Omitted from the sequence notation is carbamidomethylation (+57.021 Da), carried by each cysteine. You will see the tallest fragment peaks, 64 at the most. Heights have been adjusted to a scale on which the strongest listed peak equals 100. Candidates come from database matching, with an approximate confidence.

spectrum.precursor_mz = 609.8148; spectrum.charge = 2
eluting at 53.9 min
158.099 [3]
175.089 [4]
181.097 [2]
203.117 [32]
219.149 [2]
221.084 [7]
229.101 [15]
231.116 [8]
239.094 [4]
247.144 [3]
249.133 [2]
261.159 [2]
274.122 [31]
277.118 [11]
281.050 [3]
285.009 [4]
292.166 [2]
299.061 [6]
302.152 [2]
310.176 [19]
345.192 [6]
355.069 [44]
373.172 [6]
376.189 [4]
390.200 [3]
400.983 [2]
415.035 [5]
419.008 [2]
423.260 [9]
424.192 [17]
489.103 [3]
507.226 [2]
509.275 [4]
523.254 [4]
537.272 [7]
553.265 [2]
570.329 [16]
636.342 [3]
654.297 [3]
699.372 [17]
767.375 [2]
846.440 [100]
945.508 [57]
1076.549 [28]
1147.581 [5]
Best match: AAMVFEFLYK (confident, 99%)
Modifications: none
Theoretical neutral mass: 1217.6155 Da
Matched intensity: 65%
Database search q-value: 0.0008
Precursor neutral mass: 1217.615 Da
Residues whose order the peaks leave open: Y9-K10
Fragment assignments:
158.099 [3] "?"
175.089 [4] "?"
181.097 [2] "?"
203.117 [32] "?"
219.149 [2] "internal VF-CO"
221.084 [7] "?"
229.101 [15] "?"
231.116 [8] "internal MV"
239.094 [4] "?"
247.144 [3] "internal VF"
249.133 [2] "?"
261.159 [2] "internal FL"
274.122 [31] "b_3"
277.118 [11] "internal FE"
281.050 [3] "?"
285.009 [4] "?"
292.166 [2] "y_2-H2O"
299.061 [6] "?"
302.152 [2] "internal AMV"
310.176 [19] "y_2"
345.192 [6] "?"
355.069 [44] "?"
373.172 [6] "?"
376.189 [4] "internal VFE"
390.200 [3] "internal EFL"
400.983 [2] "?"
415.035 [5] "?"
419.008 [2] "?"
423.260 [9] "y_3"
424.192 [17] "?"
489.103 [3] "?"
507.226 [2] "internal MVFE"
509.275 [4] "?"
523.254 [4] "internal VFEF"
537.272 [7] "internal FEFL"
553.265 [2] "internal EFLY"
570.329 [16] "y_4"
636.342 [3] "?"
654.297 [3] "?"
699.372 [17] "y_5"
767.375 [2] "?"
846.440 [100] "y_6"
945.508 [57] "y_7"
1076.549 [28] "y_8"
1147.581 [5] "y_9"

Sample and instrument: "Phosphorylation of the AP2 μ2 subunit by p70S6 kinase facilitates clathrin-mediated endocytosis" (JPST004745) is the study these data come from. The specimen is from Rattus rattus. The digestion used trypsin. Spectra from LTQ Orbitrap Elite.